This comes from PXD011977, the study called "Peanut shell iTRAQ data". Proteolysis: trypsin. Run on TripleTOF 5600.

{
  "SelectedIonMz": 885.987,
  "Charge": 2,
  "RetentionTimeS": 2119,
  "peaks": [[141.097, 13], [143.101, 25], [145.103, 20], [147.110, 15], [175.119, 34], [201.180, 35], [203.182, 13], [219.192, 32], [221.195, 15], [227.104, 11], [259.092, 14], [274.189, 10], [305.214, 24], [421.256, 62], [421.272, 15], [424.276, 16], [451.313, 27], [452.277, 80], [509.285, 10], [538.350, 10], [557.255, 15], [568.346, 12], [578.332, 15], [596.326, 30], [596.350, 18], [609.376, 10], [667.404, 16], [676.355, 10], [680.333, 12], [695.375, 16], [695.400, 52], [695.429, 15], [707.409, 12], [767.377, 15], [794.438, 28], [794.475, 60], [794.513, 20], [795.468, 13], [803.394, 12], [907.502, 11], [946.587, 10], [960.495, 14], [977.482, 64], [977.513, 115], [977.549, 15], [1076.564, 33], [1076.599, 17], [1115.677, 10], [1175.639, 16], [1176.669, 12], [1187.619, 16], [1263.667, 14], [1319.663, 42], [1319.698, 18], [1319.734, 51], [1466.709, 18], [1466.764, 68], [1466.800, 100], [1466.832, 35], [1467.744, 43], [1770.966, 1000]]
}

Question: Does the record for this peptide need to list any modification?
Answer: Yes. Modification entry: an iTRAQ 8-plex tag on the N-terminus.

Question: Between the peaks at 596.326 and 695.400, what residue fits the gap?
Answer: The match is valine (V): gap 99.074, residue mass 99.068.

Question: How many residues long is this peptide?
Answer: Its length is 14 residues.

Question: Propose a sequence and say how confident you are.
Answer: [iTRAQ8plex]-FGSVVPISGSDFVR
ID confidence: almost certain

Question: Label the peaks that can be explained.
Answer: 175.119 [y1+]; 274.189 [y2+]; 305.214 [whole tag]; 421.256 [y3+]; 452.277 [b1+]; 557.255 [PISGSD internal]; 568.346 [a3+]; 578.332 [b3-H2O+]; 596.326 [b3+]; 667.404 [a4+]; 680.333 [y6+]; 695.400 [b4+]; 767.377 [y7+]; 794.475 [b5+]; 960.495 [y9-NH3+]; 977.513 [y9+]; 1076.564 [y10+]; 1175.639 [y11+]; 1319.698 [y13+]; 1770.966 [parent+]